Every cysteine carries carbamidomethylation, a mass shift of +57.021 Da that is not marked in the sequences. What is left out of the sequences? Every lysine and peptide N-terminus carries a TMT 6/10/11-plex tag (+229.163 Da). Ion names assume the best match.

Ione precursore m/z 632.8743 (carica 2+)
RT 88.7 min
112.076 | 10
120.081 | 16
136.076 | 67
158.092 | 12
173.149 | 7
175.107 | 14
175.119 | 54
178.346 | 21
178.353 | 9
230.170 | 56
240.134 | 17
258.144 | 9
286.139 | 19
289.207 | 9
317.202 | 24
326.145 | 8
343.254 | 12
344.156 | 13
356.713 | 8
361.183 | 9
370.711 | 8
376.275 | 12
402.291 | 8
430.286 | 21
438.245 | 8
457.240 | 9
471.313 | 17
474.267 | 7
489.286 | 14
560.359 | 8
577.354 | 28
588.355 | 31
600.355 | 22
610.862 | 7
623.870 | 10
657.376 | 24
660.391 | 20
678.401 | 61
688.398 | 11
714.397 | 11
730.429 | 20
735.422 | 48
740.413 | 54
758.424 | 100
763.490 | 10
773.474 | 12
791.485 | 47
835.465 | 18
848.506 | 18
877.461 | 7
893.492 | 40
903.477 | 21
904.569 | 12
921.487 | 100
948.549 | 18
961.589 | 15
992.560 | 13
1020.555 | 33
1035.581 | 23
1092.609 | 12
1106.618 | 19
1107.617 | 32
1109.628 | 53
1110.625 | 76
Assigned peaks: 120.081 = imm F, 158.092 = y1-NH3+, 175.119 = y1+, 230.170 = whole tag, 289.207 = a1+, 317.202 = b1+, 344.156 = y3-NH3+, 361.183 = y3+, 402.291 = a2+, 430.286 = b2+, 457.240 = y4-NH3+, 474.267 = y4+, 577.354 = b3+, 623.870 = p-H2O++, 660.391 = b4-H2O+, 678.401 = b4+, 688.398 = y6+, 763.490 = a5+, 773.474 = b5-H2O+, 791.485 = b5+, 835.465 = y7+, 904.569 = b6+, 948.549 = y8+, 961.589 = b7+
Match: SLFTLLGER
Confidence: 99%
Mods: only the fixed ones; Formula: C55[13C]4H98N13[15N]O16; Theoretical neutral mass: 1263.7390 Da; Backbone bonds with an ion: 8 of 8; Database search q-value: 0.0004; Measured neutral mass: 1263.734 Da; Specificity: one end was not made by the enzyme; Residues the ladder does not order: none

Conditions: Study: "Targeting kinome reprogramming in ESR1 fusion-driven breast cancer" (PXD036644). Species listed for the study: Homo sapiens and Mus musculus. Sample conditions: material: patient-derived xenograft tumor; clinical group: ER-positive breast cancer; fraction: 04. Protease for the digest: trypsin. Spectra from LTQ Orbitrap, fragmentation method HCD.